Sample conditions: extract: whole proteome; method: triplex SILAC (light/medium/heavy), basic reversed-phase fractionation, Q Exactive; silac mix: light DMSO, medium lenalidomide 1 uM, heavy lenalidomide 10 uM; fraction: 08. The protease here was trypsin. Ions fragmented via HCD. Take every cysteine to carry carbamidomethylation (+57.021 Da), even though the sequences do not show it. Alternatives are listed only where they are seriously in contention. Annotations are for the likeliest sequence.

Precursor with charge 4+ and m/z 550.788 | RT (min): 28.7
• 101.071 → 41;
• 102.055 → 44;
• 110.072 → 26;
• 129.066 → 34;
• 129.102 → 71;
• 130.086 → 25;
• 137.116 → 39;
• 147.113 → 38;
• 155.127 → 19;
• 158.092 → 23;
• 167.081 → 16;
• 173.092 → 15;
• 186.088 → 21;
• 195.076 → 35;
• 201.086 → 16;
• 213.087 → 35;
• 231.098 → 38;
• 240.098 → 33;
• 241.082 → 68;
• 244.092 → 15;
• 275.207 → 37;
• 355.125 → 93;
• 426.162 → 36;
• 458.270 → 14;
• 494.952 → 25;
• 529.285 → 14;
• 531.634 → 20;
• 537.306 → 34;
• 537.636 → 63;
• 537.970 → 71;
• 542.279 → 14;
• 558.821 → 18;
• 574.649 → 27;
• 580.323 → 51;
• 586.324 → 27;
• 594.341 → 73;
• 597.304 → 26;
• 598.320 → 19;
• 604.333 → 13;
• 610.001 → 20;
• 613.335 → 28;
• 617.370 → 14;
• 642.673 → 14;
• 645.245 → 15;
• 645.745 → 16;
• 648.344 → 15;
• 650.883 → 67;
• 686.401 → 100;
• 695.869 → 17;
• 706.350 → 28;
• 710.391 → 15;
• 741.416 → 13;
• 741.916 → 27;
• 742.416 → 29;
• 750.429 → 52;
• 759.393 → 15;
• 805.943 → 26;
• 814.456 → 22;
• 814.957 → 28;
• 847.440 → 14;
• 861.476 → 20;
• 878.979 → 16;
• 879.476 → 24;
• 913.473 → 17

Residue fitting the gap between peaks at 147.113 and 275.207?
The separation is 128.094, consistent with lysine (K) at residue mass 128.095.

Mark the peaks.
y1 +K = 147.113; y2 +K = 275.207; y9++ = 558.821; y10++ +A = 594.341; y11++ +L = 650.883; y12++ +A = 686.401; y13++ +Q = 750.429; y14++ +Q = 814.456; y15++ +E = 878.979; y15+++ = 586.324; y16+++ +A = 610.001; y1-H2O = 129.102; y1-NH3 = 130.086; y13-NH3++ = 741.916; y14-NH3++ = 805.943; b2-H2O = 241.082; b3-H2O = 355.125; b4-H2O = 426.162; a1 = 102.055; a2 = 231.098; internal-NA-CO = 158.092; internal-AE-CO = 173.092; internal-NA = 186.088; internal-AE = 201.086; internal-EN = 244.092; Q immonium = 101.071; y13-NH3++ iso1 = 742.416; y14++ iso1 = 814.957; y15++ iso1 = 879.476

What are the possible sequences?
EENAEQQALAAKREDLEKK
Estimated confidence: 99%